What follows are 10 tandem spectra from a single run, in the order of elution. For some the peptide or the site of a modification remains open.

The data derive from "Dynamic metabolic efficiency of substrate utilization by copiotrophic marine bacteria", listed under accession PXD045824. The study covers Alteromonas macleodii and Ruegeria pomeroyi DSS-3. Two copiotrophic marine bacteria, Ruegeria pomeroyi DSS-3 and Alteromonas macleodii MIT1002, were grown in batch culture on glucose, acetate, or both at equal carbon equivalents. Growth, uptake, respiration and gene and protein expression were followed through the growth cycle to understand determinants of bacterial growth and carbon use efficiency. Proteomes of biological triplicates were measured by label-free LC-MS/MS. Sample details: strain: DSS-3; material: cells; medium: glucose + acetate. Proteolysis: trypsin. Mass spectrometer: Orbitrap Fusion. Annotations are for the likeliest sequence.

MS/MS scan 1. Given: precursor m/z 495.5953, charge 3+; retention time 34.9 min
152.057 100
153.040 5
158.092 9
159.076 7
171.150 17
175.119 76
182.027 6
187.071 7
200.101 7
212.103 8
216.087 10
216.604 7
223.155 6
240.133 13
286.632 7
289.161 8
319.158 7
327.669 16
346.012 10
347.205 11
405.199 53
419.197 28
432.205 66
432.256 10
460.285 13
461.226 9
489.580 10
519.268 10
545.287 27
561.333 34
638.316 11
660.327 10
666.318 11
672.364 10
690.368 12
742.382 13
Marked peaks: nothing assigned
Best hit: no peptide assigned

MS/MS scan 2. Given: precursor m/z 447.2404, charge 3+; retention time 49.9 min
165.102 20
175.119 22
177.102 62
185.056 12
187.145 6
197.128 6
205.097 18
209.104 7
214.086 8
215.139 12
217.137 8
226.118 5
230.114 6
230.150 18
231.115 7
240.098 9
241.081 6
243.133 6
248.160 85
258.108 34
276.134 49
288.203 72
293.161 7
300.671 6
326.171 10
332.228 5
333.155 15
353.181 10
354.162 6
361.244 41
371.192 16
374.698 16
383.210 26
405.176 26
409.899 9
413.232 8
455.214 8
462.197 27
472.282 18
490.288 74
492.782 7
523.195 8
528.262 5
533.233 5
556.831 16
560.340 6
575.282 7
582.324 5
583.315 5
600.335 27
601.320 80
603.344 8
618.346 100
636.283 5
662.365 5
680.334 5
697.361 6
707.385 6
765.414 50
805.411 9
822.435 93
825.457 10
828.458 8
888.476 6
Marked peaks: nothing assigned
Best hit: unidentified
Seems to contain ions of: AGFQEITK (2+, m/z 447.24): y2 248.160, b3 276.134, y3 361.244, y4 490.288, b5 533.233, y5 618.346, y6 765.414, y7 822.435

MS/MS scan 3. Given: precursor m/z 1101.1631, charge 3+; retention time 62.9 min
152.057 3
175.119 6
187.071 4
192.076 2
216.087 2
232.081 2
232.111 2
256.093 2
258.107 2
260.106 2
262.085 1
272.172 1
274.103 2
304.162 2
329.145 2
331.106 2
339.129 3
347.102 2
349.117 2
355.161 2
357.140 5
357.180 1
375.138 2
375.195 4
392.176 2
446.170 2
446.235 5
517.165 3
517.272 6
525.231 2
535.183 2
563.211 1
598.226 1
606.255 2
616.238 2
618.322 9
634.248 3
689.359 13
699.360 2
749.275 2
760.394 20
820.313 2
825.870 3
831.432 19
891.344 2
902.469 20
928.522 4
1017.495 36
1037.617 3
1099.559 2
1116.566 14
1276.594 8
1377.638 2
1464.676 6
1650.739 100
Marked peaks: nothing assigned
Best hit: unknown

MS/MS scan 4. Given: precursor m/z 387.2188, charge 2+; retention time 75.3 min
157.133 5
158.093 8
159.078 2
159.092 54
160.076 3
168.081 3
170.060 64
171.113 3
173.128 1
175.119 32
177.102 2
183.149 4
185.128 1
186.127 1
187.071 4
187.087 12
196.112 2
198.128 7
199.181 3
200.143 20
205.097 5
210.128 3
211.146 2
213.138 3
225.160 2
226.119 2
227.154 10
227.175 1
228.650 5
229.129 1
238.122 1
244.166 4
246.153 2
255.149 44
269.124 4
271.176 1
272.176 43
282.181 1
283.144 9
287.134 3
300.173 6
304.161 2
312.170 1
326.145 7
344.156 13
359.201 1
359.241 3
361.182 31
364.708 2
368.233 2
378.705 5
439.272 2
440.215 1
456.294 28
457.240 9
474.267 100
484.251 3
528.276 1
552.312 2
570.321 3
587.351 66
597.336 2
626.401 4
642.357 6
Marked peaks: nothing assigned
Best hit: no confident match

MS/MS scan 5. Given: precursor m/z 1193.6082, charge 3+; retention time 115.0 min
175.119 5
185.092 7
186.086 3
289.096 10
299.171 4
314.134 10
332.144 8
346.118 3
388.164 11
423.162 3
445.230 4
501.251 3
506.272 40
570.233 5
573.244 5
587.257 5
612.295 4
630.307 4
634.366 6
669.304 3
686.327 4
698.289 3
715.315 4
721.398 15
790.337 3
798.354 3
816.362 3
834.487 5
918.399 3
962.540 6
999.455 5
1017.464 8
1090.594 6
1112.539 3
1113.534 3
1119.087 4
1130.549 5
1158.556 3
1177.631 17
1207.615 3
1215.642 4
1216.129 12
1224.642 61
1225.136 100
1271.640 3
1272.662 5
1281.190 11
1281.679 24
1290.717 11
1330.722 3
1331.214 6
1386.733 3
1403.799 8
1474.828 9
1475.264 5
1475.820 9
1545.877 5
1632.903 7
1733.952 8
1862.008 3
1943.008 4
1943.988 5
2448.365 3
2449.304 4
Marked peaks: nothing assigned
Best hit: no reliable match
Seems to contain ions of: TTELGQC[Carbamidomethyl]QVIPNGGNFQTSAALLSQQISKPSFR (3+, m/z 1193.28): y1 175.119, b3 332.144, b4 445.230, y4 506.272, b6 630.307, y5 634.366, y6 721.398, b7 790.337, y7 834.487, b8 918.399, y8 962.540, b9 1017.464, y9 1090.594, b10 1130.549, y10 1177.631, y11 1290.717, y12 1403.799, y13 1474.828, y14 1545.877, y15 1632.903, y16 1733.952, y17 1862.008

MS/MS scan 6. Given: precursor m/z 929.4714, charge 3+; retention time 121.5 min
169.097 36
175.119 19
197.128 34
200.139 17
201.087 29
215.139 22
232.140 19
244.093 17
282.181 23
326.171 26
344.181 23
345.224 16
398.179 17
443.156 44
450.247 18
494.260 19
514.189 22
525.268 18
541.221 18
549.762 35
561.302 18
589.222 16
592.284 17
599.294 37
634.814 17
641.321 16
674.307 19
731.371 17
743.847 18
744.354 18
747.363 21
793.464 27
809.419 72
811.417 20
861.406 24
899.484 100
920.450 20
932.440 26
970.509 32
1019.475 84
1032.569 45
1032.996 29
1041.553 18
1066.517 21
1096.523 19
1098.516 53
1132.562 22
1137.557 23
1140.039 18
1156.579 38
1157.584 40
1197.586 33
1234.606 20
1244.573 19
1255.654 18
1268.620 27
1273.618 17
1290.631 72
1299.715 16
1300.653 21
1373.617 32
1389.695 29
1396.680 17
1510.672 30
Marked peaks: nothing assigned
Best hit: no peptide assigned
Seems to contain ions of: AASRPVNDSAEVAQVGTISANGESEIGR (3+, m/z 929.13): y1 175.119, y2 232.140, y3 345.224, y5 561.302, y7 747.363, y8 861.406, y9 932.440, y10 1019.475, b11 1098.516, y11 1132.562, b12 1197.586, b13 1268.620, y13 1290.631, y14 1389.695, b14 1396.680

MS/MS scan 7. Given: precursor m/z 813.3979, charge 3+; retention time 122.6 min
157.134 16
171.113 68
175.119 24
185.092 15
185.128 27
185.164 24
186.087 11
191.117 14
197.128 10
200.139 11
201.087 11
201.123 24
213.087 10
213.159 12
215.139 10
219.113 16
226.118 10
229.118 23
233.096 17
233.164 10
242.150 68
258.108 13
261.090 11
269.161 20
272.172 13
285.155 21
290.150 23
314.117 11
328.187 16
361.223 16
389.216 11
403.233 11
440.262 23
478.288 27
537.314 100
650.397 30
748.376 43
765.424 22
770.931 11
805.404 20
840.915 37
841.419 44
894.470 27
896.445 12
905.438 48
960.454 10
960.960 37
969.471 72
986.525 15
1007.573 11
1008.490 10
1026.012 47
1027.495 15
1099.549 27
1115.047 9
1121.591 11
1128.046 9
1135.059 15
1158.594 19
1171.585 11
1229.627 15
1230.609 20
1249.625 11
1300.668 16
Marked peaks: nothing assigned
Best hit: unknown

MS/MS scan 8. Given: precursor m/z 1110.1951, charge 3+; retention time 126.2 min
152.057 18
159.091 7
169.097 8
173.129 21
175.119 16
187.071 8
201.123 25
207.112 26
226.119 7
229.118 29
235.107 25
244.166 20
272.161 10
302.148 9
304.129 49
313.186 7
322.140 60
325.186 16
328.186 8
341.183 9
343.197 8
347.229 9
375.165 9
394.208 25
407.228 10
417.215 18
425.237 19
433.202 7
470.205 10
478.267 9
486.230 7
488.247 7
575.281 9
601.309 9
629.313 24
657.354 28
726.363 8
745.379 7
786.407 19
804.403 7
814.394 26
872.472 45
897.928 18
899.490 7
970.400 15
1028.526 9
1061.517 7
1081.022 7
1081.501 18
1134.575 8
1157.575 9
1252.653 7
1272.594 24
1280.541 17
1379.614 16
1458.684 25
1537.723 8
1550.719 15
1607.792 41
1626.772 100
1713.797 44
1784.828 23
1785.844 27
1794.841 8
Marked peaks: nothing assigned
Best hit: unassigned
Seems to contain ions of: AYSIASPAWDEELEFYSIK (2+, m/z 1110.03): b2 235.107, b3 322.140, y3 347.229, y6 786.407, y7 899.490, y8 1028.526, y9 1157.575, y10 1272.594, y11 1458.684, y13 1626.772, y14 1713.797, y15 1784.828

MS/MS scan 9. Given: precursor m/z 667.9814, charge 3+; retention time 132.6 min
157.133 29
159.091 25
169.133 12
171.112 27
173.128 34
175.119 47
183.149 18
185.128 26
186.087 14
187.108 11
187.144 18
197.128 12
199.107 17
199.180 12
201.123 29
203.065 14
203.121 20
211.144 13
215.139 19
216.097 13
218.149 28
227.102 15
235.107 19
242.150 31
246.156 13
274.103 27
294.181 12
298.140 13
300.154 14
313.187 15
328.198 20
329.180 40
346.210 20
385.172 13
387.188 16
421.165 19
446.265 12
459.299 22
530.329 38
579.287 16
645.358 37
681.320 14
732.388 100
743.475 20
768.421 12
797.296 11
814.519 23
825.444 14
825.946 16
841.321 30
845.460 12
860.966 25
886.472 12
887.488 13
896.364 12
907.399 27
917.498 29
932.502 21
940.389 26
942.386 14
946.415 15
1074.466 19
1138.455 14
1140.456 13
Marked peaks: nothing assigned
Best hit: not identified

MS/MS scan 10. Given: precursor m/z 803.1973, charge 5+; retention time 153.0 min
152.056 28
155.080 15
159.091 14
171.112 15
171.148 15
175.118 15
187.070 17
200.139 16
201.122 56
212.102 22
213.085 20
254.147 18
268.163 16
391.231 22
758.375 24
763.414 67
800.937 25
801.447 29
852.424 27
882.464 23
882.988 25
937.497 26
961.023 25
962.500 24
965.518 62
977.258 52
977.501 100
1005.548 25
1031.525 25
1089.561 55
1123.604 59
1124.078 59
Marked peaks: nothing assigned
Best hit: none found